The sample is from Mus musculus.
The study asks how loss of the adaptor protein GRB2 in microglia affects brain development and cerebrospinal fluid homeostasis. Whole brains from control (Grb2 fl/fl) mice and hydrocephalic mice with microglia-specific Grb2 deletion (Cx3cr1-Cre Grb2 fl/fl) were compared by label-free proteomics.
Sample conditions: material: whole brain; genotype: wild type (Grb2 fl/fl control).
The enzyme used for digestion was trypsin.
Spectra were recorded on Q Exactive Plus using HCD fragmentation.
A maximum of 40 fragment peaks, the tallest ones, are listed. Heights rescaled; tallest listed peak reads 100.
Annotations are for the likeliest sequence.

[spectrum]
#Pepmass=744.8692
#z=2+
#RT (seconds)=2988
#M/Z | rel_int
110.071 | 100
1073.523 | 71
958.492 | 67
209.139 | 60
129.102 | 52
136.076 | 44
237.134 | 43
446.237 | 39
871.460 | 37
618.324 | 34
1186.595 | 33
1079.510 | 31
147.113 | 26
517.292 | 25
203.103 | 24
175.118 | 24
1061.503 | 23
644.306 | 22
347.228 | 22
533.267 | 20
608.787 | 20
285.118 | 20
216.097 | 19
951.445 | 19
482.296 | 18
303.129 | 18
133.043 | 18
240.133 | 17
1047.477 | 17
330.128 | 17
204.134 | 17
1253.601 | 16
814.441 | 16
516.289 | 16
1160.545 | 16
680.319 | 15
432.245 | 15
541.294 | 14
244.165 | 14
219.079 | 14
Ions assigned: y11 1073.523 | y10 958.492 | y4 446.237 | y9 871.460 | y12 1186.595 | y1 175.118 | y5 533.267 | b3-H2O 285.118 | internal SGA 216.097 | b3 303.129 | y8 814.441
Best hit: SSQLDSGAPLSPSSR (99%)
Molecular formula: C60H101N19O25 | Theoretical neutral mass: 1487.7216 Da | Error: +1.5 ppm | Intensity explained: 32% | Bonds covered: 8 of 14 | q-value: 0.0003 | Taxon: Mus musculus | Precursor neutral mass: 1487.724 Da | Order taken from the database: S1-Q3, A8-L10, P12-S14